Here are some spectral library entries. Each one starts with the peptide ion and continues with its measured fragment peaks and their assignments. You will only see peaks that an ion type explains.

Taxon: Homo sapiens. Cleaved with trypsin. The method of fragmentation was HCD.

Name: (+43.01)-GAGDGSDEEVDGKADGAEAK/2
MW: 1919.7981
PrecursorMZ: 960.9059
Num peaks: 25
129.066 21 int(AG)
129.102 47 y1-H2O
147.113 45 y1
172.072 22 b2
218.150 71 y2
229.093 28 b3
230.077 26 int(GDG)
244.093 21 int(AGD)
245.077 23 int(DE)
260.088 19 int(DGS)
301.114 47 int(AGDG)
329.185 20 y3-H2O
347.192 34 y3
401.142 21 b5
418.229 18 y4
475.249 63 y5
590.279 35 y6
661.315 61 y7
789.352 20 y16 2+
846.429 100 y9
944.428 32 y10-NH3
1060.533 36 y11
1189.574 44 y12
1318.615 30 y13
1577.696 24 y16
Estimated probability: 99%